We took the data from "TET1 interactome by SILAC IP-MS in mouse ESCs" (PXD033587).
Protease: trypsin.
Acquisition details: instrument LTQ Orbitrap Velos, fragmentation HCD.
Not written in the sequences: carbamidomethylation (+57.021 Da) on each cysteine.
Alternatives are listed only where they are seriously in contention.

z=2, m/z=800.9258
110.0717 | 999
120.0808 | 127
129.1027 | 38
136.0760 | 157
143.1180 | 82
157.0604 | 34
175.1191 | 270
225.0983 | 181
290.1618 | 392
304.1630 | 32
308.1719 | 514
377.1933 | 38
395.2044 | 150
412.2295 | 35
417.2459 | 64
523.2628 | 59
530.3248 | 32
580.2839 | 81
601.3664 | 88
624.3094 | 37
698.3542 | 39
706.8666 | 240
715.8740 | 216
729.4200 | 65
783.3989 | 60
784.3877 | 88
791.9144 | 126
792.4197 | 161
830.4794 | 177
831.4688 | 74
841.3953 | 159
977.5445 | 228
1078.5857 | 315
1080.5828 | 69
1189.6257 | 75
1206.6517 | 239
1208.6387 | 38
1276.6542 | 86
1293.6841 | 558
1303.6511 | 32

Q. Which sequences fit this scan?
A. GLHSQTFTQALLER
Assignment confidence: 99%
Other contenders: none in contention

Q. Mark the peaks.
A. [(110.0717, "immonium H"), (120.0808, "immonium F"), (143.1180, "a2"), (175.1191, "y1"), (225.0983, "int HS"), (290.1618, "b3-H2O"), (304.1630, "y2"), (308.1719, "b3"), (377.1933, "b4-H2O"), (395.2044, "b4"), (417.2459, "y3"), (523.2628, "b5"), (530.3248, "y4"), (601.3664, "y5"), (624.3094, "b6"), (706.8666, "y12-H2O^2"), (715.8740, "y12^2"), (729.4200, "y6"), (791.9144, "p-H2O^2"), (792.4197, "p-NH3^2"), (830.4794, "y7"), (977.5445, "y8"), (1078.5857, "y9"), (1189.6257, "y10-NH3"), (1206.6517, "y10"), (1276.6542, "y11-NH3"), (1293.6841, "y11")]

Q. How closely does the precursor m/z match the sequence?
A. Against the calculated m/z of 800.9257, the error is +0.1 ppm.

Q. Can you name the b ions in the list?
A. b3, b4, b5 and b6.

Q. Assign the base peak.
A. The ion immonium H gives the peak at m/z 110.0717; it corresponds to the immonium ion of histidine.